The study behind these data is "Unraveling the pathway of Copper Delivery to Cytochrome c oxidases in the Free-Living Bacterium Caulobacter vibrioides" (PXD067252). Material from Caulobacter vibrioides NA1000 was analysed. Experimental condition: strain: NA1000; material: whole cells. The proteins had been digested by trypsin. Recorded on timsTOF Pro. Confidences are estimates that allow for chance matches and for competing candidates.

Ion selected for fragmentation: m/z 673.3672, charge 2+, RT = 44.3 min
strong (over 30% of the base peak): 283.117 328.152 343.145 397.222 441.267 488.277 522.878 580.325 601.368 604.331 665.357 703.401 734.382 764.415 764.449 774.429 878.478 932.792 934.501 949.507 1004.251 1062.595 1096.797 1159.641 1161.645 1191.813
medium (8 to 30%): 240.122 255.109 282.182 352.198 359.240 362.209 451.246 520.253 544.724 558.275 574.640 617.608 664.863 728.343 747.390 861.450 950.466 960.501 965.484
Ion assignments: 359.240 y3; 488.277 y4; 601.368 y5; 764.415 y6; 878.478 y7; 949.507 y8; 1062.595 y9; 1159.641 y10; 580.325 y10++; 397.222 b3; 747.390 y6-NH3; 861.450 y7-NH3; 728.343 b6-NH3; 664.863 prec-NH3++; 282.182 int PLA
Call: WPLANYLELAR (confidence 99%)
Elemental formula: C64H96N16O16 | Calculated mass: 1344.7190 Da | Precursor error: +0.6 ppm | Bonds covered: 8 of 10 | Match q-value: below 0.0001 | Protein: ADP-heptose LPS heptosyltransferase (CCNA_01930, A0A0H3C9G5) | Protein's organism: Caulobacter vibrioides | Measured neutral mass: 1344.720 Da | Residues whose order the peaks leave open: L9-R11